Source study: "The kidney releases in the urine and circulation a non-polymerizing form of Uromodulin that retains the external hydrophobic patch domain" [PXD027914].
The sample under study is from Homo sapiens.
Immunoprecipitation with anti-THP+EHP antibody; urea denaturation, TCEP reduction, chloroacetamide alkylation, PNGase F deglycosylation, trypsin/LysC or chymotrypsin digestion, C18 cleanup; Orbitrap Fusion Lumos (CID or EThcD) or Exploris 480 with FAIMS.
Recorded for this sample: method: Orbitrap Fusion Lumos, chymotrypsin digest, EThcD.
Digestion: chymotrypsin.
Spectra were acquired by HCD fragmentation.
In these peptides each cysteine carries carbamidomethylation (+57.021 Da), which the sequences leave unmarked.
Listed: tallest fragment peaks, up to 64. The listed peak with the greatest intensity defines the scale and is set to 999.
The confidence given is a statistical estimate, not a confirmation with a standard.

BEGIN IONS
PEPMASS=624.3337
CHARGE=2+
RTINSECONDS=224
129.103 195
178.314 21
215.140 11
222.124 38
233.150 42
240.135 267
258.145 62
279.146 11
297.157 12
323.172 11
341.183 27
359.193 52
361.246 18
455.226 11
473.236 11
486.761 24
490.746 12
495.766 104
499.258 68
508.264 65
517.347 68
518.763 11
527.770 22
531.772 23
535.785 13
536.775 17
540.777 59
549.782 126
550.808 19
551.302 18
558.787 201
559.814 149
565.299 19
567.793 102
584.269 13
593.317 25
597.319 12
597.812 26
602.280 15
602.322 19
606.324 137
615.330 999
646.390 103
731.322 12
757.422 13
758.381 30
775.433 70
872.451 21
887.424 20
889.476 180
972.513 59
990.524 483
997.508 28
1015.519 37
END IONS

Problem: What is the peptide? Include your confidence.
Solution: EKTNEERKTL
Probability: 99%

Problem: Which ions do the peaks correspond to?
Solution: y2-H2O+ 215.140; y2+ 233.150; b2-H2O+ 240.135; b2+ 258.145; b3-H2O+ 341.183; b3+ 359.193; y3+ 361.246; b4-H2O+ 455.226; b4+ 473.236; y8-H2O++ 486.761; y8++ 495.766; b8-H2O++ 499.258; b8++ 508.264; y4+ 517.347; b9-H2O++ 549.782; y9-H2O++ 550.808; y9-NH3++ 551.302; b9++ 558.787; y9++ 559.814; b5-H2O+ 584.269; b5+ 602.280; parent-H2O++ 615.330; y5+ 646.390; b6+ 731.322; y6-H2O+ 757.422; y6+ 775.433; y7-NH3+ 872.451; b7+ 887.424; y7+ 889.476; y8-H2O+ 972.513; y8+ 990.524; b8-H2O+ 997.508; b8+ 1015.519

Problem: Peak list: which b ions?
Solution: b2, b3, b4, b5, b6, b7, b8 and b9.

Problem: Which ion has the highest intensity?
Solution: That's parent-H2O++ at m/z 615.330, in other words the whole peptide after loss of water.

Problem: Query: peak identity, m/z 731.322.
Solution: m/z 731.322 is assigned as b6+, that is, the first 6 residues (EKTNEE), charge 1+.